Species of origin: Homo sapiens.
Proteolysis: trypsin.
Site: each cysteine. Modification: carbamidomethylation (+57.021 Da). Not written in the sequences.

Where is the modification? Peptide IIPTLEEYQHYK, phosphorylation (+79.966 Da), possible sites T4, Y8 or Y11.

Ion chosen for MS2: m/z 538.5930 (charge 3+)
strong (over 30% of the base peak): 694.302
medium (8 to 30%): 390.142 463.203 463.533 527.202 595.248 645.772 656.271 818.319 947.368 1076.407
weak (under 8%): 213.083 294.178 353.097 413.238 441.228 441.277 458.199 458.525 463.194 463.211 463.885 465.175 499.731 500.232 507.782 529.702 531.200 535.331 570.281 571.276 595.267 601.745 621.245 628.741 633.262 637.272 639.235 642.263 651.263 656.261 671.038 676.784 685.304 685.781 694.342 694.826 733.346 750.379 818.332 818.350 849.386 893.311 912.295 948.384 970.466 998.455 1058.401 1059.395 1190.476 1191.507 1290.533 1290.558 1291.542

A modification at Y11 accounts for y2 at 390.142 and y3 at 527.202, whereas one at Y8 does not. y2 at 390.142, y3 at 527.202 and y8++ at 595.248 can be matched with the modification on Y11, but not with it on T4. Y11 is the modified position, so the peptide reads IIPTLEEYQHY(+79.97)K.

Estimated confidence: very high
Annotation: 694.30 -> y10++, 527.20 -> y3, 595.25 -> y8++, 645.77 -> y9++, 390.14 -> y2, 947.37 -> y6, 1076.41 -> y7, 818.32 -> y5, 463.20 -> y10+++, 685.30 -> y10-H2O++, 529.70 -> y7-H2O++, 637.27 -> y9-NH3++, 1291.54 -> y9 13C, 1059.40 -> y7-NH3, 1290.53 -> y9, 465.18 -> y6-H2O++, 1058.40 -> y7-H2O, 685.78 -> y10-NH3++